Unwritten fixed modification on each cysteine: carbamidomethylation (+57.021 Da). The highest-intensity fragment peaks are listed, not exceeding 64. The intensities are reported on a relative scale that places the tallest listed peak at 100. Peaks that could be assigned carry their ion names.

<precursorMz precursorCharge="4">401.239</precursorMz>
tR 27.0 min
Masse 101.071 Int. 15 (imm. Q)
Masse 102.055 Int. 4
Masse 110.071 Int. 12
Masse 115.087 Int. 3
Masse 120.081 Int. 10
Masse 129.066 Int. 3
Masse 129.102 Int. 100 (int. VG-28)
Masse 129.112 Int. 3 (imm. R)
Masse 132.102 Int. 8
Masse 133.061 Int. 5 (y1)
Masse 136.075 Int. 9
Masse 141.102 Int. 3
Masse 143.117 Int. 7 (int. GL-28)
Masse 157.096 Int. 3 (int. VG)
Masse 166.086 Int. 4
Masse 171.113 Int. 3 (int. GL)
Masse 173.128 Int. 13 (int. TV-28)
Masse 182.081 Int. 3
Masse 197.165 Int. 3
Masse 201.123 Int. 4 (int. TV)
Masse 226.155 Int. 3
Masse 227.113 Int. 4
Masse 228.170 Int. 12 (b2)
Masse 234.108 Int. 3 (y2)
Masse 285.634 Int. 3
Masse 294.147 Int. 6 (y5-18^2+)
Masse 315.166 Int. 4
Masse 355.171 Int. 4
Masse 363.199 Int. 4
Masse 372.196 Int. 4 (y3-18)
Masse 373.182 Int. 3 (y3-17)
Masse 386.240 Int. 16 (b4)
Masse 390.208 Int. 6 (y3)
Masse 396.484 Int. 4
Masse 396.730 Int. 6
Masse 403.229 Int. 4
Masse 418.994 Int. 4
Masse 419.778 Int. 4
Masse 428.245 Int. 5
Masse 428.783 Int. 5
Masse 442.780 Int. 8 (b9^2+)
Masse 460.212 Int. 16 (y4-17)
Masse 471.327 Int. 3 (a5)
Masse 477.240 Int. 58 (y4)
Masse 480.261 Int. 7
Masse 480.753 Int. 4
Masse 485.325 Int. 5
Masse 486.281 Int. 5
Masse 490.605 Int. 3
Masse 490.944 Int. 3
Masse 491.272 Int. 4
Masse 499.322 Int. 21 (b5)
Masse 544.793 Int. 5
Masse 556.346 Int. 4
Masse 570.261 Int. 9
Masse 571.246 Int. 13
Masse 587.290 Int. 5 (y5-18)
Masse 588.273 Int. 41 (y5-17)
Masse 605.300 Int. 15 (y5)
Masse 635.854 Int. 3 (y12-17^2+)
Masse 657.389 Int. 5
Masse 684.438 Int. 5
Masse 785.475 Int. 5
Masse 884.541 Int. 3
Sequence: VKSAIKTVGLQSRTN 98%
Elemental formula: C68H124N22O22; Calculated monoisotopic mass: 1600.9261 Da; Matched intensity: 66%; Neutral mass: 1600.927 Da; Termini: one end was not made by the enzyme; Order not shown by the fragments: V1-K2, S3-A4, K6-G9

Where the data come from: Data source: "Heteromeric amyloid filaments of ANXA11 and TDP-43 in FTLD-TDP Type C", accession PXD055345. Sampled organism(s): Homo sapiens. Experimental condition: material: prefrontal cortex, sarkosyl-insoluble filament extract; clinical group: FTLD-TDP type C; extract: sarkosyl-insoluble, chymotrypsin digest; fraction: 4. Proteins were subjected to digestion with chymotrypsin. Spectra were recorded on Q Exactive Plus using HCD fragmentation.